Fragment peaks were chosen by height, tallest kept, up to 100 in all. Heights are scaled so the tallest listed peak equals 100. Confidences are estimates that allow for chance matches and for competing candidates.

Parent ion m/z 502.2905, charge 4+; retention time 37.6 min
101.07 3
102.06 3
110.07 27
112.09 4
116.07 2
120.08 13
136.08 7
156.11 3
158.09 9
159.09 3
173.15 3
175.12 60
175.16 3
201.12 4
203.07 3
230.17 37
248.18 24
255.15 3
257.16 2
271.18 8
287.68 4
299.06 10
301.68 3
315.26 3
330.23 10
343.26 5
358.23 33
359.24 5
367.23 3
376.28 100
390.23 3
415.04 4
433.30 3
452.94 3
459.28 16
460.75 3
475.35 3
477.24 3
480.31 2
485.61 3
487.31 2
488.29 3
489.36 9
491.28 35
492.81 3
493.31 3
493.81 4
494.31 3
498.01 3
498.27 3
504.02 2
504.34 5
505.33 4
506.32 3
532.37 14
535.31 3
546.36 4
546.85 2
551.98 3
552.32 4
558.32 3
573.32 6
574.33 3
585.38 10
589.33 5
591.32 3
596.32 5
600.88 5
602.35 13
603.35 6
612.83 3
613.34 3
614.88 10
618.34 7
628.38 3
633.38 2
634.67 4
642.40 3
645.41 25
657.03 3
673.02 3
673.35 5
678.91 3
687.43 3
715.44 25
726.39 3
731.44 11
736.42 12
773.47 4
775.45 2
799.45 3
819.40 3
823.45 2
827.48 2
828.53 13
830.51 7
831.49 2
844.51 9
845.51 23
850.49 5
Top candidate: [TMT6plex]-TQNPM[Oxidation]VTGTSVLGVK[TMT6plex] (prob. 90%)
PTMs: a TMT 6/10/11-plex tag on the N-terminus, oxidation on M5 and a TMT 6/10/11-plex tag on K15
Monoisotopic mass: 2005.1284 Da
Mass error: +2.3 ppm
Matched intensity: 22%
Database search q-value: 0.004
From protein: Proteasome subunit beta type-4 (Psmb4, P34067)
Protein positions: 45-59
Protein's organism: Rattus norvegicus
Observed mass: 2005.133 Da
Order taken from the database: T1-Q2, P4-L12
Peak identities:
101.07,imm. Q
230.17,intact tag
376.28,y1
459.28,b2
475.35,y2
532.37,y3
573.32,b3

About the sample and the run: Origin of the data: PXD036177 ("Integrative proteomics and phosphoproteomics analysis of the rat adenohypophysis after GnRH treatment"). Organism of origin: Rattus norvegicus. Sample conditions: material: adenohypophysis; multiplexed conditions: negative control and GnRH (gonadorelin) treated. Proteolysis: trypsin. The peptide ions were fragmented by HCD; the mass spectrometer was Q Exactive HF.